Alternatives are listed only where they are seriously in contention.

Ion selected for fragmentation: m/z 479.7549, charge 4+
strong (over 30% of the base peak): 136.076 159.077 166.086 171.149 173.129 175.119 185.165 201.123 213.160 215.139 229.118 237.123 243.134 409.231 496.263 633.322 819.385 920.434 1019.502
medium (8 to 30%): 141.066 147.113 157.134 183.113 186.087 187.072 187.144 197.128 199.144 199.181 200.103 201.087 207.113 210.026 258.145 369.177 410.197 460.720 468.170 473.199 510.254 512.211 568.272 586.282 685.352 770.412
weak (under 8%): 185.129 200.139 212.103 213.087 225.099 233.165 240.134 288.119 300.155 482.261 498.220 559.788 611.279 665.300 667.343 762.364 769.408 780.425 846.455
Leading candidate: IDAQTGVLVVTGEHSPHR [0.99]
Modifications: none | Share of listed intensity explained: 62% | Cleavages seen: 13 of 17 | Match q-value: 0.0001 | Order not shown by the fragments: I1-D2, Q4-G6, P16-H17
Fragment ions: 141.066: int(TG-H2O), 159.077: int(TG), 171.149: int(VV-CO), 175.119: y(1), 185.165: int(VL-CO), 187.072: int(DA), 199.144: int(VV), 200.103: int(AQ), 201.123: a(2), 213.160: int(VL), 225.099: int(HS), 229.118: b(2), 240.134: int(TGV-H2O), 258.145: int(TGV), 288.119: int(TGE), 300.155: b(3), 409.231: y(3), 410.197: y(7)++, 460.720: y(8)++, 496.263: y(4), 510.254: y(9)++, 559.788: y(10)++, 568.272: b(6)-H2O, 586.282: b(6), 633.322: y(5), 667.343: b(7)-H2O, 685.352: b(7), 762.364: y(6), 780.425: b(8)-H2O, 819.385: y(7), 920.434: y(8), 1019.502: y(9)

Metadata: For digestion, trypsin was used. Which instrument? Q Exactive.